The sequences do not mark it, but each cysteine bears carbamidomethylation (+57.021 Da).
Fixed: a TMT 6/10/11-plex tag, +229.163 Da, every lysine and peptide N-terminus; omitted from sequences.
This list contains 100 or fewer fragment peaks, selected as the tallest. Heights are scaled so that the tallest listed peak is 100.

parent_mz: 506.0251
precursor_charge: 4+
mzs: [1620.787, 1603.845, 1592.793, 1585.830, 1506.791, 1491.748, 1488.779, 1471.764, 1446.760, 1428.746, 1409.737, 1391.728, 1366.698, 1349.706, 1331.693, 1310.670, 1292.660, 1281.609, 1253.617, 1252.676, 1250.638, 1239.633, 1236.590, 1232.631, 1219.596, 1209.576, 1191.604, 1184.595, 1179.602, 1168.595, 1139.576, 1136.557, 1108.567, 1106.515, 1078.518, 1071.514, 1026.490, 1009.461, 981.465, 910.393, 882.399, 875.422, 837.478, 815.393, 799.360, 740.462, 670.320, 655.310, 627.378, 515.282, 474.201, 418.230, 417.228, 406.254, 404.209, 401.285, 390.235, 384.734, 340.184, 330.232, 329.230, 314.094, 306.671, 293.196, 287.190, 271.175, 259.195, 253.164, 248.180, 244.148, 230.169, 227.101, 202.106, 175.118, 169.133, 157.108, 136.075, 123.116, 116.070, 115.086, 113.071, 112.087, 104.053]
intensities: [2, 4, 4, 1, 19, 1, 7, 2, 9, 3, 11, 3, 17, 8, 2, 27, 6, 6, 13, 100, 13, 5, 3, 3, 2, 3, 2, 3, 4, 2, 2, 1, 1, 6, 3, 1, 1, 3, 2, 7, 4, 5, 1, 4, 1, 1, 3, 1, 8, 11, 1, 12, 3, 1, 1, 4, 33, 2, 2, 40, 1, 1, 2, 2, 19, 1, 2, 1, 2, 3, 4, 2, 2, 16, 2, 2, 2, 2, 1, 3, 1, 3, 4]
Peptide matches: unassigned

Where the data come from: The sample comes from Nematostella vectensis. The sample: material: decellularized mesoglea (extracellular matrix). For digestion, trypsin was used. For these measurements the instrument was Q Exactive.